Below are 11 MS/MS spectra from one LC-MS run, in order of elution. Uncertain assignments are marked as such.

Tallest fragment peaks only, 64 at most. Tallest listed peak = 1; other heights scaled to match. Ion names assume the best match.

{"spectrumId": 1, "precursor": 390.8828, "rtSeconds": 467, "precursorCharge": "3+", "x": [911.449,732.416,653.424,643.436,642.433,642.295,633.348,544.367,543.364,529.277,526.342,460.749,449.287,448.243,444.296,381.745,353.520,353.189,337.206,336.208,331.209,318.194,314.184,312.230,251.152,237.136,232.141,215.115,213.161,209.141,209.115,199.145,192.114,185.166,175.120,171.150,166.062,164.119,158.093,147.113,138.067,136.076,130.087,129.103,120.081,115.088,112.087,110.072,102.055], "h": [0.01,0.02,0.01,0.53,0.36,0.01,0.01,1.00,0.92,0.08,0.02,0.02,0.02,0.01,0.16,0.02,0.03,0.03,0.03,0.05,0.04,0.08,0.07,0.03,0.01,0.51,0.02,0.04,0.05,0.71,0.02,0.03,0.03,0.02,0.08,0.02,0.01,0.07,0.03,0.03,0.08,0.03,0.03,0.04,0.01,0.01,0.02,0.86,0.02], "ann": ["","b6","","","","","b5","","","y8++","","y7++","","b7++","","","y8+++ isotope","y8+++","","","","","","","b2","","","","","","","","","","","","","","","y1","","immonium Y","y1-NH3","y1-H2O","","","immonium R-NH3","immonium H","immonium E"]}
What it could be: {"LHRPEVYEK": 0.99}
Another precursor seems to contribute: HVVIVGR [z=2] - 175.120 [y1], 232.141 [y2], 237.136 [b2], 331.209 [y3], 444.296 [y4], 449.287 [b4], 543.364 [y5], 642.433 [y6]

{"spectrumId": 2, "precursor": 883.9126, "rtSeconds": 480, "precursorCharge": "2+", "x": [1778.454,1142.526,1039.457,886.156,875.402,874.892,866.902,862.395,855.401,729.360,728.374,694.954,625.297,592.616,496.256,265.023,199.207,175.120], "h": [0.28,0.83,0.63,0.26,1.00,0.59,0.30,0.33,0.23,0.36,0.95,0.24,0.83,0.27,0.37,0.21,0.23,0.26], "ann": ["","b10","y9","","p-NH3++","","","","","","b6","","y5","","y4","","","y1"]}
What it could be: {"LTQRNDGQNDESSFR": 0.90}

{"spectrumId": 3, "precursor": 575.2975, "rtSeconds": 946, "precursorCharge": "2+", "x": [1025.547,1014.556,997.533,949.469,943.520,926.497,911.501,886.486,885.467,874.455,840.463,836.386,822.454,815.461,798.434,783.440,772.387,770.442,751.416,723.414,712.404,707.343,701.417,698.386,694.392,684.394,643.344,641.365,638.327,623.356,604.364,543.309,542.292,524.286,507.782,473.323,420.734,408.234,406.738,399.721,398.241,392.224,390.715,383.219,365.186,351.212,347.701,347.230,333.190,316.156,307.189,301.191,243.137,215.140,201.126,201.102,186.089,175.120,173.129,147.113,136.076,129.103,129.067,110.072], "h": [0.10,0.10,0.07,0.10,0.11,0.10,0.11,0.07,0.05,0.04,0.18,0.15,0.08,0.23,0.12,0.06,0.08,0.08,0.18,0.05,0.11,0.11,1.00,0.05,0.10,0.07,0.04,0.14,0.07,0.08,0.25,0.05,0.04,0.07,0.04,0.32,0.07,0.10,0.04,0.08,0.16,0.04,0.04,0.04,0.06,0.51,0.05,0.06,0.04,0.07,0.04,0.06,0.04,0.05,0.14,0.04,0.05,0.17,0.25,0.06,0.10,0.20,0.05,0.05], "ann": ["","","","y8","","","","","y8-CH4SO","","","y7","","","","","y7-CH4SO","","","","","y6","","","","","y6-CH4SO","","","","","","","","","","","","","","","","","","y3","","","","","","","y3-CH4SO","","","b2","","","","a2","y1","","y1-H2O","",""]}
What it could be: {"SLIENEVAM[Oxidation]K": 0.90}

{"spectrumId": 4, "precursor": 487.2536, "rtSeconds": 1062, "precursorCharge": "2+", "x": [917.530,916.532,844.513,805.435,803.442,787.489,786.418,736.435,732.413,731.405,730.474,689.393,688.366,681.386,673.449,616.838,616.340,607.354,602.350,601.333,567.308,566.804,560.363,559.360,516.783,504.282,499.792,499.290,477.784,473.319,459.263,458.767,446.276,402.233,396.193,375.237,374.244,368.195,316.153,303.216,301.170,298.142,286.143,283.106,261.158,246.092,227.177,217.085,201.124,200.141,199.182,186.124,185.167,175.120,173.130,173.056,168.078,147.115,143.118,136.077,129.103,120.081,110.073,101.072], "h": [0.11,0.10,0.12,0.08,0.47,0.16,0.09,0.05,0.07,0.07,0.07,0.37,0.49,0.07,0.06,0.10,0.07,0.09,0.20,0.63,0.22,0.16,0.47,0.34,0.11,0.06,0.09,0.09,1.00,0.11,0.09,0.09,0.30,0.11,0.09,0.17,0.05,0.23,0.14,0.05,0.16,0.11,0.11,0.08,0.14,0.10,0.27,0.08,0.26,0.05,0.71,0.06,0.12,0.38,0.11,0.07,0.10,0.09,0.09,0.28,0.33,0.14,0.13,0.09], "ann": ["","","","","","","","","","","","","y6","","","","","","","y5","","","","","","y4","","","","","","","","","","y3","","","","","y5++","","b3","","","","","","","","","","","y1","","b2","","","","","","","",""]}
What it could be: {"DGLSPESLR": 0.99}

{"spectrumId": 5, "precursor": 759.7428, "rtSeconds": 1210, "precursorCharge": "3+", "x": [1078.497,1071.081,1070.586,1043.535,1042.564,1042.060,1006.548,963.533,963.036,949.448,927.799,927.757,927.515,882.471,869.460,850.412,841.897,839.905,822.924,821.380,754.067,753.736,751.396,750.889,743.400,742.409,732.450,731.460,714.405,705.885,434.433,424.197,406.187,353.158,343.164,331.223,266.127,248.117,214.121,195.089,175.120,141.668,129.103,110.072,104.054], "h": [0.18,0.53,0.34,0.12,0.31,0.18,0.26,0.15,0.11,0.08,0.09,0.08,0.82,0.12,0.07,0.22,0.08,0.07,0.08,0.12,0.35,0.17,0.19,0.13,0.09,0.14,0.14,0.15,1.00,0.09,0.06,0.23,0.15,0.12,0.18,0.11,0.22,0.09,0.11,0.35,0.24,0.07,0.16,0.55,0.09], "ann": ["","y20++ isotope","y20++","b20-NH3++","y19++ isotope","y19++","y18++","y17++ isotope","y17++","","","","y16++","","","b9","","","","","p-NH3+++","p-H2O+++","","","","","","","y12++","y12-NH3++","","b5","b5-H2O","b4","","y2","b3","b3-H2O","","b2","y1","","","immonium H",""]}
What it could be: {"HGASAPLTDPTTQAVKEIERR": 0.90}

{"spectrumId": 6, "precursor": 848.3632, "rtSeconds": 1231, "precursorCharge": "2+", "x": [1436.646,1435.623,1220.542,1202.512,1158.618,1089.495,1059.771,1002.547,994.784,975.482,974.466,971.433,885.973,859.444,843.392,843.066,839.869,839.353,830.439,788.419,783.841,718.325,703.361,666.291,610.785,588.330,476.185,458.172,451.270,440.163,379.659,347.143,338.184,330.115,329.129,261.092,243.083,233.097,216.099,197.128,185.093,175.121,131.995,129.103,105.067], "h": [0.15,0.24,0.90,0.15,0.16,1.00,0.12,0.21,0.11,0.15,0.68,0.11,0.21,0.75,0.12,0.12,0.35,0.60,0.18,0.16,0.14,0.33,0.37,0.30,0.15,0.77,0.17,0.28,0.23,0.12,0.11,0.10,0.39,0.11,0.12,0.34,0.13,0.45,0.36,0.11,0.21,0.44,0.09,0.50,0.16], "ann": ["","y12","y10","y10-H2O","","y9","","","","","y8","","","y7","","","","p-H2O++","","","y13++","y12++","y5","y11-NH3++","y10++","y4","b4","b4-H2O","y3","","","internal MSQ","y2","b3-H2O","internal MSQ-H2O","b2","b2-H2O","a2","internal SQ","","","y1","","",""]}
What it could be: {"EMSQMDDGVDHLYR": 0.99}

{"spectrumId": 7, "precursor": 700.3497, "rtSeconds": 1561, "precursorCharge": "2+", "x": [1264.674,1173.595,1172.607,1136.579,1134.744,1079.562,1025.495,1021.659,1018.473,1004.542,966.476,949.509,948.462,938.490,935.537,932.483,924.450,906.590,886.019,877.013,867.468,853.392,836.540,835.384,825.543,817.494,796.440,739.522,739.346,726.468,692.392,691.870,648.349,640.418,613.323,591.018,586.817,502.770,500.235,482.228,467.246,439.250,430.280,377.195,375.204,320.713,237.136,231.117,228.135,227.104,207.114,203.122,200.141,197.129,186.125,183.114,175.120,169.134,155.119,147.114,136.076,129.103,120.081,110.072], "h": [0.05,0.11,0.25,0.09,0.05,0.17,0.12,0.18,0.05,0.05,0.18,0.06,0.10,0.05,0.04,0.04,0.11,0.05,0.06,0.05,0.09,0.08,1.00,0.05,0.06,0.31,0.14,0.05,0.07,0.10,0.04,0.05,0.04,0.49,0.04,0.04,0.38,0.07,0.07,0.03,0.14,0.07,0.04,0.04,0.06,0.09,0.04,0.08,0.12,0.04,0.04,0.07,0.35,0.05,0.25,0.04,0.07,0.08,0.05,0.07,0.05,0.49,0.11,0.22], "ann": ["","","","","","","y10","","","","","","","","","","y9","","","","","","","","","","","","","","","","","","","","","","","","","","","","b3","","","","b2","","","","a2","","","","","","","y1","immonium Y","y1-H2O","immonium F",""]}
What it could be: {"NLFTGQGGDYLSK": 0.90}
Another precursor seems to contribute: VMVHPDSSLIGKPVPIAALR [z=3] - 175.120 [y1], 231.117 [b2], 430.280 [y4], 467.246 [b4], 640.418 [y6], 836.540 [y8], 853.392 [b8], 966.476 [b9], 1021.659 [y10], 1079.562 [b10], 1134.744 [y11], 1136.579 [b11], 1264.674 [b12]

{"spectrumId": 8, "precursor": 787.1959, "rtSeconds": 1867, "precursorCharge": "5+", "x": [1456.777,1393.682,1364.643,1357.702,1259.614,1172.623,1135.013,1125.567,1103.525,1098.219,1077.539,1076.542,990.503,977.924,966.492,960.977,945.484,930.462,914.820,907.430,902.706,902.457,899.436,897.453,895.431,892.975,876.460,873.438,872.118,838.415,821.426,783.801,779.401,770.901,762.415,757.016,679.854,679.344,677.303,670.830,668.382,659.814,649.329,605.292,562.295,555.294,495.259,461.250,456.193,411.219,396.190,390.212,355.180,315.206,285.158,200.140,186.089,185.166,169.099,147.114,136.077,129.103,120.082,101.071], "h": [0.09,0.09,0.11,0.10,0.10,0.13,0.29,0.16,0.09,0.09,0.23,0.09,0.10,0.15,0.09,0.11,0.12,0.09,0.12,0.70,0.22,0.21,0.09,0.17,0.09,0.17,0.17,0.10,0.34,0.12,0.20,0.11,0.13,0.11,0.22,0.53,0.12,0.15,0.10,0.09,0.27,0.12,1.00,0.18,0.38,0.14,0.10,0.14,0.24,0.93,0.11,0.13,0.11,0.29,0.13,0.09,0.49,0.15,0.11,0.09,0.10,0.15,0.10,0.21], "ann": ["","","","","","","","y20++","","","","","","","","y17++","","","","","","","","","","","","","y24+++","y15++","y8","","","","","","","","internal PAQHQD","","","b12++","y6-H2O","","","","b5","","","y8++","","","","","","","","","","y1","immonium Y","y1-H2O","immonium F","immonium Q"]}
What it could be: {"TPQPAFPAQHQDPPGLESLMNPRPLFEDPGYRGSGK": 0.60}
Another precursor seems to contribute: ANVGAVEDRLNFAVTNLGTESNNLSTAQSR [z=4] - 186.089 [b2], 285.158 [b3], 390.212 [y3], 461.250 [y4], 562.295 [y5], 762.415 [y7], 876.460 [y8], 990.503 [y9], 1077.539 [y10], 1364.643 [y13]

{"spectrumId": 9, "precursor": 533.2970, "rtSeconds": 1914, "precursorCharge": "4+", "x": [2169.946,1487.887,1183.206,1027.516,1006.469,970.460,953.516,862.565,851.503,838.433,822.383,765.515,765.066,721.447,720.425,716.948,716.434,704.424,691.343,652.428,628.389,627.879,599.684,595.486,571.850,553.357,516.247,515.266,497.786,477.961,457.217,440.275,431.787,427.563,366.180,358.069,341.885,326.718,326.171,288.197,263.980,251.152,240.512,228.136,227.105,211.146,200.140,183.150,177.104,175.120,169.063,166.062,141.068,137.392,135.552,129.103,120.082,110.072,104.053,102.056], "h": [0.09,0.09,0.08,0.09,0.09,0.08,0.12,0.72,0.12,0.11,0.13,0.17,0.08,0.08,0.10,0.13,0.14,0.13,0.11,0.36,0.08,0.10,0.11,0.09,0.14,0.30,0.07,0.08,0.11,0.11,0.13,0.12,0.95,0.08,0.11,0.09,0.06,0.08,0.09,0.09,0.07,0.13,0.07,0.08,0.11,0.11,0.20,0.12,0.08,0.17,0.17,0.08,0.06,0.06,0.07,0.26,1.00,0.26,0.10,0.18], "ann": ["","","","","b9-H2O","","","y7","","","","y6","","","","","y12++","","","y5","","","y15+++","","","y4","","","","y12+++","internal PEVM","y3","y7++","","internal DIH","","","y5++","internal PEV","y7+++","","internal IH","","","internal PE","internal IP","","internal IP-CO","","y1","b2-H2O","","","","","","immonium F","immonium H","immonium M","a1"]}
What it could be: {"EGFDIHPEVMIPLVIHKR": 0.90}

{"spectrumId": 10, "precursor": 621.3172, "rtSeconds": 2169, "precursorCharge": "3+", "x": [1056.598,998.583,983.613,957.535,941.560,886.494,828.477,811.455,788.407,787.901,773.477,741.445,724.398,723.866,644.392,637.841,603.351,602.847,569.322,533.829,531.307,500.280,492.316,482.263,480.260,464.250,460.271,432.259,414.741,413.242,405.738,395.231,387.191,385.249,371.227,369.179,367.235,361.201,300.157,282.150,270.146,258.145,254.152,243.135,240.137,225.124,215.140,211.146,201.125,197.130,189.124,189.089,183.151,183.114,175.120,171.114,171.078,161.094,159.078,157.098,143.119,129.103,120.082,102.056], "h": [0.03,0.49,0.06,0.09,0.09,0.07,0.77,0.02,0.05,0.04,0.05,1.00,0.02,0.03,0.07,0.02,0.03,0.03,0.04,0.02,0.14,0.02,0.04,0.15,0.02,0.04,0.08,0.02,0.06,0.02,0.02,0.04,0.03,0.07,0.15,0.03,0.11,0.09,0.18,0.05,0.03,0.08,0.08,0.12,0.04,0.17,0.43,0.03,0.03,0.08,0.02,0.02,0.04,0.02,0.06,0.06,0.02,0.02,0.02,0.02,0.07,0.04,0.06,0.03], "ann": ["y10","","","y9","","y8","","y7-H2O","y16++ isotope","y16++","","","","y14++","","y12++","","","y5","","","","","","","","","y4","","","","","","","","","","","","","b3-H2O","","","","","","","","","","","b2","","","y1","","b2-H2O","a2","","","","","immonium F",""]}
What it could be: {"STVGAGDSMVAGFLHGLSR": 0.90}
Another precursor seems to contribute: ELGLSPLAVWR [z=2] - 243.135 [b2], 300.157 [b3], 361.201 [y2], 413.242 [b4], 460.271 [y3], 531.307 [y4], 644.392 [y5], 741.445 [y6], 828.477 [y7], 941.560 [y8], 998.583 [y9]

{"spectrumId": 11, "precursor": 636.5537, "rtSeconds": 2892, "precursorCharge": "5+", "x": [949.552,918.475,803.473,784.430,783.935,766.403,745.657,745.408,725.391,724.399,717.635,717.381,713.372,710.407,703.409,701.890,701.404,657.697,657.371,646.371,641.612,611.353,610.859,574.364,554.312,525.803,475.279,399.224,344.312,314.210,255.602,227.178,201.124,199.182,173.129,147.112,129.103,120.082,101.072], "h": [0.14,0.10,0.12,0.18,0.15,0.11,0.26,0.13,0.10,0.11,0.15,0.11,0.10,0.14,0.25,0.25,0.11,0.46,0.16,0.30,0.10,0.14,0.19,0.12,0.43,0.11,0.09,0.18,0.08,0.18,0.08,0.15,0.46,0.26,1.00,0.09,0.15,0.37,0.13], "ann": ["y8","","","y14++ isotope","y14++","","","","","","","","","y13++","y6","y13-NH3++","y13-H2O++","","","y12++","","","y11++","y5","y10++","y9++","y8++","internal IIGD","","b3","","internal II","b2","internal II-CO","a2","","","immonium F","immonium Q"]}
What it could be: {"TVIIGDPKSEKSDELFQALGTFVETLKGR": 0.90}

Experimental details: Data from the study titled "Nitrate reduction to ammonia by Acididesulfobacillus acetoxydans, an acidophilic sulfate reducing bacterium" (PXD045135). The sample was obtained from Acididesulfobacillus acetoxydans. The sample: strain: DSM 29876; material: cells; medium: anoxic basal medium with glycerol and yeast extract; time: mid-exponential phase; treatment: nitrate as electron acceptor (20 mM nitrate). Peptides were produced with trypsin as the protease. Peptides were fragmented with HCD and the spectra were recorded on Orbitrap Exploris 480.